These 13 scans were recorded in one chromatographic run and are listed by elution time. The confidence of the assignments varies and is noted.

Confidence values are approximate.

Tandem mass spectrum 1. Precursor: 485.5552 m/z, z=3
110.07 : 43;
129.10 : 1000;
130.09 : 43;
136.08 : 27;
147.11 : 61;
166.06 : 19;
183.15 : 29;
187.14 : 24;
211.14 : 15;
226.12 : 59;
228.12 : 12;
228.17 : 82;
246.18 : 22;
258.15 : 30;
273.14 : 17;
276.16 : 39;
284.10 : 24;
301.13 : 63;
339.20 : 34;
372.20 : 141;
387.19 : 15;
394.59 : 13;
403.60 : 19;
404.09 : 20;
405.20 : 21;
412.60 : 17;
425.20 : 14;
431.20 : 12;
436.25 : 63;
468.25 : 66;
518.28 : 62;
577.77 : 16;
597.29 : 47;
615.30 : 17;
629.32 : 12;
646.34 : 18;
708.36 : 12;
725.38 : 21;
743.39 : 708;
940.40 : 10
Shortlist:
#1 YHTINGHN[-17.0265]C[+57.0215]EVK (0.25)
#2 YHTIN[-17.0265]GHNC[+57.0215]EVK (0.10)
Explained peaks under the best match:
- immonium H, 110.07
- y(1)-18, 129.10
- y(1)-17, 130.09
- immonium Y, 136.08
- y(1), 147.11
- y(2)-18, 228.17
- y(2), 246.18
- a(2), 273.14
- b(2), 301.13
- y(11)^3+, 431.20
- y(10)^2+, 577.77
- y(8), 940.40

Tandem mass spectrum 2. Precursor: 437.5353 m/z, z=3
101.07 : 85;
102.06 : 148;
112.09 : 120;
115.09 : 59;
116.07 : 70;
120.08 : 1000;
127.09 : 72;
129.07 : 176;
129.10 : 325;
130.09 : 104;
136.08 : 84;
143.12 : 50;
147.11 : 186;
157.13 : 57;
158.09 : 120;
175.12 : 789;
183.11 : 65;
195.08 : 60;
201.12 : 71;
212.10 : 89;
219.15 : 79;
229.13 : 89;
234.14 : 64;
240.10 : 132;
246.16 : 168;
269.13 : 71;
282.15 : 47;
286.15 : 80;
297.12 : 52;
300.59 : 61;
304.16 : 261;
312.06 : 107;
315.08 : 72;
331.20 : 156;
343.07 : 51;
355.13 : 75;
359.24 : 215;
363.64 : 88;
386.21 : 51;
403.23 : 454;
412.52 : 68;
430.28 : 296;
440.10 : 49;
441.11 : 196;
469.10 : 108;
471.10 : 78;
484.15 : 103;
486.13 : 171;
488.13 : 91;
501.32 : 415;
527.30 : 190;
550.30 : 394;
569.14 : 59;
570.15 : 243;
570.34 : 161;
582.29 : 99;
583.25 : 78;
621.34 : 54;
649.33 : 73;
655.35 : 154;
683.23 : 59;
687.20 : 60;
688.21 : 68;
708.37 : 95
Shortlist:
#1 KEEELQAALAR, carrying an iron(III) ion in place of three protons (+52.911 Da) at an undetermined site (0.90)
Explained peaks:
- immonium Q, 101.07
- immonium E, 102.06
- immonium R-17, 112.09
- y(1)-17, 158.09
- y(1), 175.12
- y(2)-17, 229.13
- y(2), 246.16
- y(3), 359.24
- y(4), 430.28
- b(3), 440.10
- y(5), 501.32
- b(4), 569.14

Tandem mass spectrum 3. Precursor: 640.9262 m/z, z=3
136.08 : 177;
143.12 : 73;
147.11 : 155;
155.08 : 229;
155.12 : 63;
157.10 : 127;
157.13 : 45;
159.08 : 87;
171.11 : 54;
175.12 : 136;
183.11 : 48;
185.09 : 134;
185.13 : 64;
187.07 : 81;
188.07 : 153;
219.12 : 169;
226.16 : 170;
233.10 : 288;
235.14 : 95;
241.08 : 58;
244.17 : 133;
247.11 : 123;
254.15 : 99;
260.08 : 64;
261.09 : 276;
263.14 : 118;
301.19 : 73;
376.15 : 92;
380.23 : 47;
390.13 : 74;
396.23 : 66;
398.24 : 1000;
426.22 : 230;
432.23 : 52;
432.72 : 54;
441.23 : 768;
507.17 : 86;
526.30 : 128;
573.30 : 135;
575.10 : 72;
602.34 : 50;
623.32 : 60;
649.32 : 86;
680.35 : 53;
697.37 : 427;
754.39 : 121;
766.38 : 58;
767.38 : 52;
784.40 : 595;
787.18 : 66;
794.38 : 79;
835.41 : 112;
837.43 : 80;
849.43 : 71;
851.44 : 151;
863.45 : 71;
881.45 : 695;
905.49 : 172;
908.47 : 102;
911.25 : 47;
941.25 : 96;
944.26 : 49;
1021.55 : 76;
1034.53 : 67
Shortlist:
#1 MEEESGAPGVPSGNGAPGPK with an iron(III) ion in place of three protons (+52.911 Da) (unlocalised) (0.90)
From protein: Heterogeneous nuclear ribonucleoprotein M (HNRNPM, P52272)
Explained peaks:
- y(1), 147.11
- int. PG, 155.08
- int. GV, 157.10
- int. PS, 185.09
- y(2)-18, 226.16
- a(2), 233.10
- y(5)^2+, 235.14
- y(2), 244.17
- int. PGV, 254.15
- b(2), 261.09
- y(3), 301.19
- y(4)-18, 380.23
- b(3), 390.13
- y(4), 398.24
- y(10)-18^2+, 432.23
- y(10)-17^2+, 432.72
- y(10)^2+, 441.23
- y(6), 526.30
- y(7)-17, 623.32
- y(8), 697.37
- y(9)-18, 766.38
- y(9)-17, 767.38
- y(9), 784.40
- b(7), 787.18
- y(10)-18, 863.45
- y(10), 881.45
- b(9), 941.25

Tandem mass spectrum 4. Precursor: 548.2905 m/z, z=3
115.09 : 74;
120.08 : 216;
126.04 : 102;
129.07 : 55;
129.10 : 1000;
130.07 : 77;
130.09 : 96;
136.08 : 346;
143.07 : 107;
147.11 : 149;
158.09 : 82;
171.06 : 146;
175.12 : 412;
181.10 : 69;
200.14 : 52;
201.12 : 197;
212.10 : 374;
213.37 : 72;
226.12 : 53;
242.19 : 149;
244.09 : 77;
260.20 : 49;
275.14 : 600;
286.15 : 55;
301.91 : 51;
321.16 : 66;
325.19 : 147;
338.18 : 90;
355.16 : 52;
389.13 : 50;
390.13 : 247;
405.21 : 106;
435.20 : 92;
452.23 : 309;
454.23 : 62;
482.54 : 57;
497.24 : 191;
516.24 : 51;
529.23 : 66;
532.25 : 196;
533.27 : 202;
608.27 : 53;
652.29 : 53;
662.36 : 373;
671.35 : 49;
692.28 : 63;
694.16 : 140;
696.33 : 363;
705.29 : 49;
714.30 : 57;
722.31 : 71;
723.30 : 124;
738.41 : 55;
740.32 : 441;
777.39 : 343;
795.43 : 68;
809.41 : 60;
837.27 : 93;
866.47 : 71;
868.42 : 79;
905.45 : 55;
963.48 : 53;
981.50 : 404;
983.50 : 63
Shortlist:
#1 LKPNLGN[+0.9840]GADLPNYR (0.85)
#2 LKPN[+0.9840]LGNGADLPNYR (0.15)
Molecular formula: C72H115N21O23
Theoretical neutral mass: 1641.8475 Da
Bonds covered: 9 of 14
From protein: Nuclear migration protein nudC (NUDC, Q9Y266)
Order not fixed by the main ion series: L1-K2, P3-N7
Explained peaks under the best match:
- immonium Y, 136.08
- y(1)-17, 158.09
- y(1), 175.12
- b(2), 242.19
- int. N[+0.9840]GA, 244.09
- y(4)^2+, 275.14
- y(2)-17, 321.16
- int. PNL, 325.19
- y(2), 338.18
- y(3)-17, 435.20
- y(3), 452.23
- int. PNLGN[+0.9840], 497.24
- y(4)-17, 532.25
- y(5), 662.36
- b(7), 738.41
- y(6), 777.39
- b(8), 795.43
- b(9), 866.47
- y(8), 905.45
- b(10), 981.50

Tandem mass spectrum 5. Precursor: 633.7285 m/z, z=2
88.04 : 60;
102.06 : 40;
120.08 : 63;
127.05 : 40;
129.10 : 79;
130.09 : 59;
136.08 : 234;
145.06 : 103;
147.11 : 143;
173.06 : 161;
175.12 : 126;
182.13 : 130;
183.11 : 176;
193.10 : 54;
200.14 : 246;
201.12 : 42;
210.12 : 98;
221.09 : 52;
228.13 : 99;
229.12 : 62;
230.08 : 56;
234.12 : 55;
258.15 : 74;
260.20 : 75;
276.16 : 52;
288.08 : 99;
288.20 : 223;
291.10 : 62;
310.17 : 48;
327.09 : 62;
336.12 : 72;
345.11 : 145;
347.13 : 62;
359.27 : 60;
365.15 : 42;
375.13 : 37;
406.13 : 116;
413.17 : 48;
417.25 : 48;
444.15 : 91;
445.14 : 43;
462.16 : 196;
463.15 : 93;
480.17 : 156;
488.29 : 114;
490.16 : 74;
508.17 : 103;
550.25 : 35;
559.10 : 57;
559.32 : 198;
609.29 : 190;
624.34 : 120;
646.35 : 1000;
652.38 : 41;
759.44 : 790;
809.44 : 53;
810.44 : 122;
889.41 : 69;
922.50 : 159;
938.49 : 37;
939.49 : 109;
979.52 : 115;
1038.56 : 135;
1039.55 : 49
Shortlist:
#1 NFEDVAFDEK, carrying an iron(III) ion in place of three protons (+52.911 Da) at an undetermined site (0.40)
Explained peaks:
- immonium D, 88.04
- immonium E, 102.06
- immonium F, 120.08
- y(1)-18, 129.10
- y(1)-17, 130.09
- y(1), 147.11
- a(2), 234.12
- y(2)-18, 258.15
- y(2), 276.16
- b(4), 559.10
- y(5), 609.29

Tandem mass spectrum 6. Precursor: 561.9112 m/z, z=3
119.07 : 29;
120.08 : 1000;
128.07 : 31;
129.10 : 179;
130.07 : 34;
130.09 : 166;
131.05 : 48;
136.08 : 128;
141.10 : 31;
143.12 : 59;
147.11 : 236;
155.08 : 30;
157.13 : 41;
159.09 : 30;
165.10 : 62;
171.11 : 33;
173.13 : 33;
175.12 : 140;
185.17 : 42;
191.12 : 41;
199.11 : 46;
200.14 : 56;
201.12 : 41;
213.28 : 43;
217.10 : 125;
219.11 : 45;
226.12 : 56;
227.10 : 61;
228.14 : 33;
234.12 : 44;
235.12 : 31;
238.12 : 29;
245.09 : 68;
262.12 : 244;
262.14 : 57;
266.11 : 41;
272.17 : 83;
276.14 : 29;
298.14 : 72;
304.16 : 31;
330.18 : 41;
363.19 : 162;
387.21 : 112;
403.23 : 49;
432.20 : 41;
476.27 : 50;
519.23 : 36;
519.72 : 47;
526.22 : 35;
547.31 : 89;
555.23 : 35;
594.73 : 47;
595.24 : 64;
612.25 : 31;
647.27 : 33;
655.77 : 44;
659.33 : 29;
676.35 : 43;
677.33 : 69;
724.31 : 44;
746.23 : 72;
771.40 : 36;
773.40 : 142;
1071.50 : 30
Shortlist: unassigned

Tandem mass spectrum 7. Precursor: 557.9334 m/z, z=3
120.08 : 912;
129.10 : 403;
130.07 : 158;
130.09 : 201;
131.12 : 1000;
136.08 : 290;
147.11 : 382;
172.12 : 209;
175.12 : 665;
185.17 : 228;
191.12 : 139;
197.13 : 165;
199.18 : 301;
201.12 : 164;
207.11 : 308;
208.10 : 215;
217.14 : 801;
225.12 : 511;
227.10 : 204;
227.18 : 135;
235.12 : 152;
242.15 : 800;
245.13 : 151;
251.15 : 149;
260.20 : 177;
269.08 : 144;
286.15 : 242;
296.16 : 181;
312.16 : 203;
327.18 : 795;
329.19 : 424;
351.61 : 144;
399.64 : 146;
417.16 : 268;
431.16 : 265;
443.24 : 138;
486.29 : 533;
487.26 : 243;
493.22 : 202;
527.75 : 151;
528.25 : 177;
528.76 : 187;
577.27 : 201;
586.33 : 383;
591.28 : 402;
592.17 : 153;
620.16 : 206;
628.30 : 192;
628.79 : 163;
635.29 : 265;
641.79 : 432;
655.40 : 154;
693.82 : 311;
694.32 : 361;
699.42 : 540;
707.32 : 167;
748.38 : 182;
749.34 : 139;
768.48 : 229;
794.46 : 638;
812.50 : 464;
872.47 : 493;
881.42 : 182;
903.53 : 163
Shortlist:
#1 LQMEAPHIIVGTPGR, carrying an iron(III) ion in place of three protons (+52.911 Da) at an undetermined site (0.90)
From protein: Eukaryotic initiation factor 4A-I (EIF4A1, P60842)
Explained peaks:
- y(1), 175.12
- y(4)-17^2+, 207.11
- b(2)-17, 225.12
- b(2), 242.15
- y(3)-17, 312.16
- y(3), 329.19
- y(5), 487.26
- y(6), 586.33
- y(7), 699.42
- b(14)^2+, 749.34
- y(8), 812.50

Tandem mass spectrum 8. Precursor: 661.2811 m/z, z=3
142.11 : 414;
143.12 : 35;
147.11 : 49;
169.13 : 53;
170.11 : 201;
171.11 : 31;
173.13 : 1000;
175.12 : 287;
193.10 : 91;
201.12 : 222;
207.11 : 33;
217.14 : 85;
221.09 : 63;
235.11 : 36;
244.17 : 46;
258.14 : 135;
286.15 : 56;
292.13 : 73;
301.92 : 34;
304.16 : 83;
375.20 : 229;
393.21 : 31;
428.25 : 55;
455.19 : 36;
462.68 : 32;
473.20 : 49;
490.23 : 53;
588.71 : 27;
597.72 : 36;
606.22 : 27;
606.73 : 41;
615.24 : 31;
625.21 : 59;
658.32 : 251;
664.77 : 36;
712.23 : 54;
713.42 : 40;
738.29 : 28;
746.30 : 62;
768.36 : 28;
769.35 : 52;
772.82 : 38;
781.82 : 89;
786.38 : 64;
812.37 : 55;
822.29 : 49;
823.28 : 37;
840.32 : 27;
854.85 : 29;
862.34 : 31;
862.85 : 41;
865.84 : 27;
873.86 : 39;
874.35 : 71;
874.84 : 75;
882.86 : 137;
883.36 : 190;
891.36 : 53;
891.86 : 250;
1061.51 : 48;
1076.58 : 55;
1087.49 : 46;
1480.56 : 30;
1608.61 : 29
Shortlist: none found

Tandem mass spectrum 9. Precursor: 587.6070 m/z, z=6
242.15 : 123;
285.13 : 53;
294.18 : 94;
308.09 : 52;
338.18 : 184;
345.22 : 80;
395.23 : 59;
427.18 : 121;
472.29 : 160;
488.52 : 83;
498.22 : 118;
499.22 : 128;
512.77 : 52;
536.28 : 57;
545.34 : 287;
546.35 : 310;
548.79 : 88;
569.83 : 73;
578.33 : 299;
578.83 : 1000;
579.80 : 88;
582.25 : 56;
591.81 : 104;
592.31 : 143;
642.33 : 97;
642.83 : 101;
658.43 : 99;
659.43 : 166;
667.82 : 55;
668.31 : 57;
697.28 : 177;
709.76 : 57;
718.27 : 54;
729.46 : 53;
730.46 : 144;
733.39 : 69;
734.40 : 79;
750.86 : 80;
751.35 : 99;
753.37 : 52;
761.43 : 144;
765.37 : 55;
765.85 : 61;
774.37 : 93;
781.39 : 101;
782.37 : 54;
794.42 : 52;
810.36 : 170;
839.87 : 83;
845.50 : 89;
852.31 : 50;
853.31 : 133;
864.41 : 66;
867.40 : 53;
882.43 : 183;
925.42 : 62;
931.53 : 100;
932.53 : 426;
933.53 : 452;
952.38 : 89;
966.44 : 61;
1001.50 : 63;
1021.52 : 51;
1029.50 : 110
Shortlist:
#1 GLTEGLHGFHVHEFGDNTAGC[+57.0215]TSAGPHFN[+0.9840]PLSR (0.55)
Explained peaks:
- y(4), 472.29
- y(10)^2+, 548.79
- y(11)^2+, 592.31
- y(12)^2+, 642.83
- y(6), 734.40
- y(14)^2+, 751.35
- b(14)^2+, 781.39
- b(16)^2+, 867.40
- b(18)-17^2+, 966.44

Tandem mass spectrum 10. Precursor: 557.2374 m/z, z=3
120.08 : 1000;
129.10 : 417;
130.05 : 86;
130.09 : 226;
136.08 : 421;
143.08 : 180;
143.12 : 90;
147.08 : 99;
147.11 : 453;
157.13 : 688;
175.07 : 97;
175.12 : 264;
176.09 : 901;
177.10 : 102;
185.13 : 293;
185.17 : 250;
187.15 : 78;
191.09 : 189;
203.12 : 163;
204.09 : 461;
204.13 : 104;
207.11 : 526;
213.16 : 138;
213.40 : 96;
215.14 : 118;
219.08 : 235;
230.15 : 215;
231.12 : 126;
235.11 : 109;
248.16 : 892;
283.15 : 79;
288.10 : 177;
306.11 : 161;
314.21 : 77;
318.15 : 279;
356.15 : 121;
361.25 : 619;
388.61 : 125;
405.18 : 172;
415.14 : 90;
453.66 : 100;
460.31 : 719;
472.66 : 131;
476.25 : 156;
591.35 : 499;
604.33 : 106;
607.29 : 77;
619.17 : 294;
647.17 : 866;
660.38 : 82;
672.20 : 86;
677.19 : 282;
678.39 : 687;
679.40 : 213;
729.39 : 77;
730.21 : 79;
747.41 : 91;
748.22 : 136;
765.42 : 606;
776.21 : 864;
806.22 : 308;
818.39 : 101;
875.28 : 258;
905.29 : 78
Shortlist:
#1 SFYPEEVSSMVLTK and an iron(III) ion in place of three protons (+52.911 Da), position not fixed by the fragments (0.90)
From protein: Heat shock cognate 71 kDa protein (HSPA8, P11142)
Explained peaks:
- immonium F, 120.08
- y(1)-18, 129.10
- y(1)-17, 130.09
- immonium Y, 136.08
- int. SS-28, 147.08
- y(1), 147.11
- int. SS, 175.07
- int. VL-28, 185.17
- int. LT-28, 187.15
- int. SM-28, 191.09
- int. MV-28, 203.12
- a(2), 207.11
- int. VL, 213.16
- int. LT, 215.14
- int. SM, 219.08
- y(2)-18, 230.15
- int. MV, 231.12
- b(2), 235.11
- y(2), 248.16
- int. SSM-18, 288.10
- int. SSM, 306.11
- int. VLT, 314.21
- int. SMV, 318.15
- y(3), 361.25
- int. VSSM, 405.18
- y(4), 460.31
- y(5), 591.35
- y(6)-18, 660.38
- b(5), 677.19
- y(6), 678.39
- y(7)-18, 747.41
- y(7), 765.42
- b(6), 806.22
- b(7), 905.29

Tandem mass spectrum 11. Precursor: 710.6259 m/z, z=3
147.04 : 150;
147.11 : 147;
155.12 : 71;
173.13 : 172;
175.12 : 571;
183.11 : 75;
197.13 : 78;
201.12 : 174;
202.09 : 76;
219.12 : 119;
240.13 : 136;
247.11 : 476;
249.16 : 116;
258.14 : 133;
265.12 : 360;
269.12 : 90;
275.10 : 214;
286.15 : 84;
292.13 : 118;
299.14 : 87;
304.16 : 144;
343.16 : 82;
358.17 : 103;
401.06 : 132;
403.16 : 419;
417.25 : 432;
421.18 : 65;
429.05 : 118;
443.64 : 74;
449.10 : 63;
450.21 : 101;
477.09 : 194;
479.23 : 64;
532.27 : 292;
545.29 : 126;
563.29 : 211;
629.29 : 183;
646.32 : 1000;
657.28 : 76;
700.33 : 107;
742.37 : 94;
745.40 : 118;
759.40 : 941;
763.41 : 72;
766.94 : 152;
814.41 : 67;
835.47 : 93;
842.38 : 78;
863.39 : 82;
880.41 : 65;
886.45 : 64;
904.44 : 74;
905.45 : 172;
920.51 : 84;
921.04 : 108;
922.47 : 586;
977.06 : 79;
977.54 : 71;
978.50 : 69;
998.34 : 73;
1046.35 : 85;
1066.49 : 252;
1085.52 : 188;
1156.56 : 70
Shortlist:
#1 EYQLNDSAAYYLNDLER plus an iron(III) ion in place of three protons (+52.911 Da), site not determined (0.90)
From protein: Guanine nucleotide-binding protein G(i) subunit alpha-2 (GNAI2, P04899)
Explained peaks:
- y(1), 175.12
- a(2), 265.12
- b(2)-18, 275.10
- y(2)-18, 286.15
- int. YQ, 292.13
- y(2), 304.16
- int. LND, 343.16
- b(3)-18, 403.16
- y(3), 417.25
- b(3), 421.18
- y(4), 532.27
- y(5)-17, 629.29
- y(5), 646.32
- y(6)-17, 742.37
- y(6), 759.40
- y(7), 922.47
- y(8), 1085.52
- y(9), 1156.56

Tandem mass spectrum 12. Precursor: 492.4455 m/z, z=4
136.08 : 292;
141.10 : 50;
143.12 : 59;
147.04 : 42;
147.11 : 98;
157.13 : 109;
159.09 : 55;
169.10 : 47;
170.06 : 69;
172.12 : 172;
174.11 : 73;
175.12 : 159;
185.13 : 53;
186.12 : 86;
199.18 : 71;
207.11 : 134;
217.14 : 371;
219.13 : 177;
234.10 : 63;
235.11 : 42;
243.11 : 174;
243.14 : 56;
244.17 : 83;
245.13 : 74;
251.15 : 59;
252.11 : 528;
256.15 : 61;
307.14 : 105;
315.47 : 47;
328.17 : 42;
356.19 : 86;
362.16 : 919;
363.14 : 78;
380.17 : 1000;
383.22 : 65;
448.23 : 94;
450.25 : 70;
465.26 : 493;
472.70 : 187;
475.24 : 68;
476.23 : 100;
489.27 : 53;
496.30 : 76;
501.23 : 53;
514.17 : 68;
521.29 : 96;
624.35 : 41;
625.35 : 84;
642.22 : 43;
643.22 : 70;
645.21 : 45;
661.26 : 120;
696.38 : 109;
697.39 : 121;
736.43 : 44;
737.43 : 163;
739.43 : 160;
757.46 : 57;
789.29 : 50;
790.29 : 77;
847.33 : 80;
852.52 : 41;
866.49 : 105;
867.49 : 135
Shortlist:
#1 NVFVEFYAPWC[+57.0215]GHC[+57.0215]K plus an iron(III) ion in place of three protons (+52.911 Da), site not determined (0.40)
Explained peaks:
- immonium Y, 136.08
- y(1), 147.11
- immonium W, 159.09
- a(2), 186.12
- y(2), 307.14
- y(7)^3+, 315.47
- y(7)^2+, 472.70
- y(4), 501.23
- b(5), 642.22
- y(5), 661.26
- b(6), 789.29
- y(6), 847.33

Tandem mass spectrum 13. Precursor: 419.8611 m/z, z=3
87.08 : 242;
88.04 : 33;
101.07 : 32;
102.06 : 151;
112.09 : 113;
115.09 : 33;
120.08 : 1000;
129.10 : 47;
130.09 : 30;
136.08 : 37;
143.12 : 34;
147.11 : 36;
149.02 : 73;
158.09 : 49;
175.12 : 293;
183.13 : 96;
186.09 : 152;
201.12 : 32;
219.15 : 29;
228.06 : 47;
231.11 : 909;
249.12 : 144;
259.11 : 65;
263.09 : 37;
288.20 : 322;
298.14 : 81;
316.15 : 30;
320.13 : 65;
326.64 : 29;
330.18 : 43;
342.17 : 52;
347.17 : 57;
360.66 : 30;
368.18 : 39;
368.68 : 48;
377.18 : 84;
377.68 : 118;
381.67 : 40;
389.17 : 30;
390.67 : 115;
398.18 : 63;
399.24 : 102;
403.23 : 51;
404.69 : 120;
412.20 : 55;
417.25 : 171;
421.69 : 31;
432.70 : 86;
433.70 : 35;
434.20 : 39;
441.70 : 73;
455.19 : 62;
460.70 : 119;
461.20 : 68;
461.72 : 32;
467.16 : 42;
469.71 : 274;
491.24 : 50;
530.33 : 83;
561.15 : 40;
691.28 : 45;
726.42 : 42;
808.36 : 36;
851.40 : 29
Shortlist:
#1 EFVEAVLELR with an iron(III) ion in place of three protons (+52.911 Da); the site is not settled (0.90)
From protein: Core histone macro-H2A.1 (MACROH2A1, O75367)
Explained peaks:
- a(1), 102.06
- immonium R-17, 112.09
- immonium F, 120.08
- y(1)-17, 158.09
- y(1), 175.12
- a(2), 249.12
- b(2)-18, 259.11
- y(2), 288.20
- y(3)-18, 399.24
- y(3), 417.25
- y(7)-18^2+, 432.70
- y(7)^2+, 441.70
- y(8)^2+, 491.24
- y(4), 530.33

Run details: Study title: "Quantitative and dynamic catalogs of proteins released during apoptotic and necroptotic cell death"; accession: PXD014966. The sample is from Homo sapiens. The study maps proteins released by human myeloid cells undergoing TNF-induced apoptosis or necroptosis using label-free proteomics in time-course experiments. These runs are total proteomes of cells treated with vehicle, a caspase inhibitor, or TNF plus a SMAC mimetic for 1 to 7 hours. Sample details: time: 7 h; method: label-free. Protease for the digest: trypsin. Fragmentation | HCD.